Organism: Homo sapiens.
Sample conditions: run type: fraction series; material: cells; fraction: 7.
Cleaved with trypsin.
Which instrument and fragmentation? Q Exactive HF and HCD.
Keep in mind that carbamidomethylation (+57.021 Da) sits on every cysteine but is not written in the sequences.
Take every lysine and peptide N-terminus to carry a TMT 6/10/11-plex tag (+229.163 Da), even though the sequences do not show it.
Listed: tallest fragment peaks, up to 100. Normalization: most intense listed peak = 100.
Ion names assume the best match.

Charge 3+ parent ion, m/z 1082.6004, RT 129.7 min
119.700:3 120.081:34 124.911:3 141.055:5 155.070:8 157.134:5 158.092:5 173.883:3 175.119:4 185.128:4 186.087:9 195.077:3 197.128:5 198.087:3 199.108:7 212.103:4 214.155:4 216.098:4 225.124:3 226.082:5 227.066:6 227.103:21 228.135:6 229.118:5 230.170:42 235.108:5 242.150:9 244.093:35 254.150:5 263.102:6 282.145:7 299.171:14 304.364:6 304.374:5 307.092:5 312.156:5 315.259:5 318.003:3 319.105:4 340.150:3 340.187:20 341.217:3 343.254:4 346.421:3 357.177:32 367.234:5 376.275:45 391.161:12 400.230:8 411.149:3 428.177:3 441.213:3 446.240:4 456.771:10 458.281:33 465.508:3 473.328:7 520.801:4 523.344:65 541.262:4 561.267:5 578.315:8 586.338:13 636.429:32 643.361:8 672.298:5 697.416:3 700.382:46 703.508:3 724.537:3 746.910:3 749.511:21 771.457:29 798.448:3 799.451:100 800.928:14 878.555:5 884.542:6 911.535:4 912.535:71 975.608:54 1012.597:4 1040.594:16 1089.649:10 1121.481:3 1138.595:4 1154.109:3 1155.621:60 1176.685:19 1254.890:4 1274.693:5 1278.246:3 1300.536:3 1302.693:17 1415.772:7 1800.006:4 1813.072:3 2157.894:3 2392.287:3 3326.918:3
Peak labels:
mz,ion
799.451,b6
912.535,b7
523.344,y2
1155.621,b9
975.608,y6
700.382,b5
376.275,y1
230.170,intact tag
244.093,DQ internal
120.081,imm. F
458.281,b2
357.177,IQD internal
636.429,y3
771.457,a6
227.103,PE internal
749.511,y4
340.187,PEL internal
1176.685,y8
1302.693,b10
1040.594,b8
299.171,INA internal
586.338,b3
391.161,QDF internal
1089.649,y7
242.150,IQ internal
186.087,QG internal
643.361,b4
199.108,PE-28 internal
1415.772,b11
263.102,DF internal
884.542,a7
228.135,IN internal
229.118,LD internal
315.259,a1
1274.693,a10
158.092,QG-28 internal
157.134,AL-28 internal
878.555,y5
235.108,DF-28 internal
212.103,NP internal
446.240,FINA internal
1012.597,a8
343.254,b1
1138.595,b9-17
216.098,DQ-28 internal
214.155,IQ-28 internal
185.128,AL internal
341.217,VIQ internal
428.177,SNPE internal
Suggested sequence: LDQGGVIQDFINALDQLSNPELLFK (confidence 99%)
Modified residues: only the fixed ones
Chemical formula: C142[13C]8H239N33[15N]2O44
Neutral mass: 3244.779 Da
Stretches of unproven order: N12-L17